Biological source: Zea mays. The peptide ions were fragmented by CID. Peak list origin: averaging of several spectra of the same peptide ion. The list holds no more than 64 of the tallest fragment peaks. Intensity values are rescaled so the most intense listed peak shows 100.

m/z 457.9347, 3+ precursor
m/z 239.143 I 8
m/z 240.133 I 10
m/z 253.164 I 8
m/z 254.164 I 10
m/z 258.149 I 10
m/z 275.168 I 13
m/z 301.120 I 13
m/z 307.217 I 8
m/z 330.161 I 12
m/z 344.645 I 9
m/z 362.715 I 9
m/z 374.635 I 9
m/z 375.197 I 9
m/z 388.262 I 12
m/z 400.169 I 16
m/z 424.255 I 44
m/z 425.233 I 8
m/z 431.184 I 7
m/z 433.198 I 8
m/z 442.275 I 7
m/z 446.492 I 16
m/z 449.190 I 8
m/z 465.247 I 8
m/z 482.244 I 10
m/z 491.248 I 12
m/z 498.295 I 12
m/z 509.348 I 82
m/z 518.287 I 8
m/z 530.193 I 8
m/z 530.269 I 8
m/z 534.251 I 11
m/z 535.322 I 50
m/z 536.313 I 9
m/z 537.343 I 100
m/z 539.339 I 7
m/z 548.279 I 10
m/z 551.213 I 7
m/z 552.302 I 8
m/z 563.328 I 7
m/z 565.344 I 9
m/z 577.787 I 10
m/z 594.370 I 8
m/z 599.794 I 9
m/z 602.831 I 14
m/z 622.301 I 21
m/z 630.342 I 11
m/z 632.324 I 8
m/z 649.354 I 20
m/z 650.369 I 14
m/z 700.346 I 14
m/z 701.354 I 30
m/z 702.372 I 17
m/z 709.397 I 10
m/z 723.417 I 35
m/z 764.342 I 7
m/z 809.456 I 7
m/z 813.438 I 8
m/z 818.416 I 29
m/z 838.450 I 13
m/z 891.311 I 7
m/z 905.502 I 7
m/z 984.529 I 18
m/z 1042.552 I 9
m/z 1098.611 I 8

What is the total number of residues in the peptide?
Residues: 11.

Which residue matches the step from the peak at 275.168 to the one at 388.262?
Observed difference: 113.094. Matching residue: leucine or isoleucine (L/I). Residue mass: 113.084.

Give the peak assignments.
275.168 [y2 +QK], 388.262 [y3 +L], 535.322 [y4 +F], 649.354 [y5 +N], 424.255 [b4], 537.343 [b5 +I], 723.417 [b6 +W], 984.529 [b8 +NF], 258.149 [y2-NH3], 518.287 [y4-NH3], 632.324 [y5-NH3], 818.416 [y6-NH3], 253.164 [b2-NH3], 509.348 [a5], 375.197 [internal NFL], 650.369 [y5 iso1]

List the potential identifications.
LRPGIWNFLQK
Confidence: almost certain
Could also be: nothing close

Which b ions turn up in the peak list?
b4, b5, b6 and b8.

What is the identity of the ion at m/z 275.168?
Identity of m/z 275.168: y2 - the last 2 residues (QK), charge 1+.

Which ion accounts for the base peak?
That peak, m/z 537.343, is b5: the first 5 residues (LRPGI), charge 1+.

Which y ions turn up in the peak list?
y2, y3, y4 and y5.